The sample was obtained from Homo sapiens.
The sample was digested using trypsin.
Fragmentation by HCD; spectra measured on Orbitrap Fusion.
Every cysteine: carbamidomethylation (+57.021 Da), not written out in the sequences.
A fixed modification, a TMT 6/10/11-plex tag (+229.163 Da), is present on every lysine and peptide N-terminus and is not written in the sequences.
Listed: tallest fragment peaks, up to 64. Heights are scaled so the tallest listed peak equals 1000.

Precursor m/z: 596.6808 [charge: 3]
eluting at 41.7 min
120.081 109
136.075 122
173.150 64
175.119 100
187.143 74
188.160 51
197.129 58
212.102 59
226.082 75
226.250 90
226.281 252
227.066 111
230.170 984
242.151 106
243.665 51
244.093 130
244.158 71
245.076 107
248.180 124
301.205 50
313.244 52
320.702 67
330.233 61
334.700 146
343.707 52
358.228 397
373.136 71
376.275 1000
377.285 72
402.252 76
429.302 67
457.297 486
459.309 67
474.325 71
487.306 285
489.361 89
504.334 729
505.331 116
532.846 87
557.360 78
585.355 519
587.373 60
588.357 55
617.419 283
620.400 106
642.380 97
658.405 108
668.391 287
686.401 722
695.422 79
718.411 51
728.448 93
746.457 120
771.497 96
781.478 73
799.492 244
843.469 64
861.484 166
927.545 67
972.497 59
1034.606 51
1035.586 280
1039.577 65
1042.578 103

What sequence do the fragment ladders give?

The precursor sits at m/z 596.6808 with charge 3+, so the neutral mass is 1787.021 Da.

y fragments, read from the C-terminus, starting with one water and one proton (19.018):
y1 376.275: +357.257 = K(+229.16)
y2 504.334: +128.059 = Q
y3 617.419: +113.085 = L/I
y4 746.457: +129.038 = E
y5 861.484: +115.027 = D
From the last y ion up to MH+: 926.54 = a gap (residues unknown)

Here is the b series, read from the N-terminus and starting from a proton (1.007):
b1 358.228: +357.221 = Q with the terminal +229.16
b2 457.297: +99.069 = V
b3 585.355: +128.058 = Q
b4 686.401: +101.046 = T
b5 799.492: +113.091 = L/I
b6 927.545: +128.053 = Q
b7 1042.578: +115.033 = D

The match is QVQTLQDELQK (calculated mass 1787.019 Da). Note that the steps do not separate L from I.

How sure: almost certain, 99%
Fragment matches: 376.275 (y1) | 230.170 (intact tag) | 504.334 (y2) | 686.401 (b4) | 585.355 (b3) | 457.297 (b2) | 358.228 (b1) | 668.391 (b4-H2O) | 487.306 (y2-NH3) | 617.419 (y3) | 799.492 (b5) | 861.484 (y5) | 244.093 (internal QD) | 746.457 (y4) | 227.066 (internal DE-H2O) | 658.405 (a4) | 245.076 (internal DE) | 242.151 (internal LQ) | 1042.578 (b7) | 728.448 (y4-H2O) | 557.360 (a3) | 781.478 (b5-H2O) | 244.158 (y2-NH3++) | 373.136 (internal QDE) | 429.302 (a2) | 927.545 (b6) | 843.469 (y5-H2O) | 330.233 (a1)